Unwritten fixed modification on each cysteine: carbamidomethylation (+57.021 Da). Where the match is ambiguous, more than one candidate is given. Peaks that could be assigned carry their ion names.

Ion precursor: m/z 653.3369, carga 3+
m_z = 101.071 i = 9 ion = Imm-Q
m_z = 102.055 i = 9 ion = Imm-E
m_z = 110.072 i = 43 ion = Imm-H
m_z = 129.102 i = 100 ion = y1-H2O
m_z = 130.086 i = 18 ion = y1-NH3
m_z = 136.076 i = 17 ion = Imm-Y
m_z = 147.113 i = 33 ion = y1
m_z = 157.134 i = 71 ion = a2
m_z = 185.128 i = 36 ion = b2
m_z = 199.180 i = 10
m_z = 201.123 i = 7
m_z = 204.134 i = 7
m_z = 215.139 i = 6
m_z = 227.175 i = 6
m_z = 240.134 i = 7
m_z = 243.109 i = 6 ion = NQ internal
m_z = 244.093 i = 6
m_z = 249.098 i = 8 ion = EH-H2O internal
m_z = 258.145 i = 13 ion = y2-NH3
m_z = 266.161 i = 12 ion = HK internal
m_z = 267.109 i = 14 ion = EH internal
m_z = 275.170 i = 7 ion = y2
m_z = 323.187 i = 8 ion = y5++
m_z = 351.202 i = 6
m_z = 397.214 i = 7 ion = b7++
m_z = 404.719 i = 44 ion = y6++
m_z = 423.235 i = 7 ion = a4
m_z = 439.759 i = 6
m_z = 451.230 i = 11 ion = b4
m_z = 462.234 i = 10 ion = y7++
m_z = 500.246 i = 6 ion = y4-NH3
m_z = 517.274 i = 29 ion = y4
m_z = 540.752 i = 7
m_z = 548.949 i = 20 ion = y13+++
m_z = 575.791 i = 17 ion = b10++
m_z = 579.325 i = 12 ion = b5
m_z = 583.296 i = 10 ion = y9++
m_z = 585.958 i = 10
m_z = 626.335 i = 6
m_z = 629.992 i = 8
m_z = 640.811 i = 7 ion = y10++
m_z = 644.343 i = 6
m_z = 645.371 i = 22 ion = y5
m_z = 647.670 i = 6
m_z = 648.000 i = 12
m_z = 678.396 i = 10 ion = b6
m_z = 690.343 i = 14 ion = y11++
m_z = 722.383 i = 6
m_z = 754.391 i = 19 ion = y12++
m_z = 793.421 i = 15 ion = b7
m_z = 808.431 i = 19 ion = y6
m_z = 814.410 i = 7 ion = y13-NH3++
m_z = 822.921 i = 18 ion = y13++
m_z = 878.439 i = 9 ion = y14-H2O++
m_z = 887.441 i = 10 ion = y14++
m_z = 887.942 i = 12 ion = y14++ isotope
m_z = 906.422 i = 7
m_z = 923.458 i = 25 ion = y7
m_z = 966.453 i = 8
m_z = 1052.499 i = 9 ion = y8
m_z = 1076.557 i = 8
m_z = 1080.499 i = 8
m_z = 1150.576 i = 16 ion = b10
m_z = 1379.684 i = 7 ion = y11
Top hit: ALEHKVDLEDYKNQQK
Estimated confidence: confident, 99%
Chemical formula: C85H136N24O29; Bond coverage: 13 of 15; Observed mass: 1956.989 Da; Stretches of unproven order: A1-L2, N13-Q14

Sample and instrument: Protease: trypsin. Acquired on Q Exactive HF-X.